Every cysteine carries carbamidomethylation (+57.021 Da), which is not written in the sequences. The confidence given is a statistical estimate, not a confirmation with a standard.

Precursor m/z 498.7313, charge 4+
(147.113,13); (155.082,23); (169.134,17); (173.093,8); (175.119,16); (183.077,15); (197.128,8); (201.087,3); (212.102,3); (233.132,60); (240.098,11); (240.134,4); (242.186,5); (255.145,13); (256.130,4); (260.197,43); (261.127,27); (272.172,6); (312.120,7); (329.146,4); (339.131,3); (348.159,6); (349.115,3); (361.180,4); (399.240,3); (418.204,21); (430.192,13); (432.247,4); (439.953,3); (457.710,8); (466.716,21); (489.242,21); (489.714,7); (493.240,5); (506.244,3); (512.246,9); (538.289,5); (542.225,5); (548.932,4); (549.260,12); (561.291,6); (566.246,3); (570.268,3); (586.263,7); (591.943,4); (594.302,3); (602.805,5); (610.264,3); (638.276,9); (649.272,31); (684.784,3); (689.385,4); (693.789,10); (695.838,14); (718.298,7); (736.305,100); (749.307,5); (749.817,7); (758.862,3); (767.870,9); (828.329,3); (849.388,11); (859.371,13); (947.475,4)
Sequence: EAEQGSGEEKEEKEGDLK [99%]
Modified residues: none; Elemental formula: C80H130N22O37; Theoretical neutral mass: 1990.8967 Da; Error: -0.3 ppm; Bonds covered: 12 of 17; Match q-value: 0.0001; Neutral mass: 1990.896 Da; Residues the ladder does not order: E1-A2, E3-Q4, G7-E8, G15-D16
What each peak is: y1 at 147.11, a2 at 173.09, b2-H2O at 183.08, b2 at 201.09, y2-H2O at 242.19, y2 at 260.20, b3-H2O at 312.12, int(AEQ) at 329.15, int(KEGD) at 430.19, y4 at 432.25, y13^3 at 493.24, y14^3 at 512.25, y9^2 at 538.29, y5 at 561.29, y10-NH3^2 at 594.30, y10^2 at 602.81, y6 at 689.39, y12^2 at 695.84, y14-H2O^2 at 758.86, y14^2 at 767.87, y8 at 947.48

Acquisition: The sample comes from Mus musculus. The sample: strain: B16F10; material: cells; genotype: stable expression of TurboID-MFN2; extract: streptavidin pull-down of biotinylated proteins. The digesting enzyme was trypsin. Fragmentation was carried out by HCD, with Q Exactive as the instrument.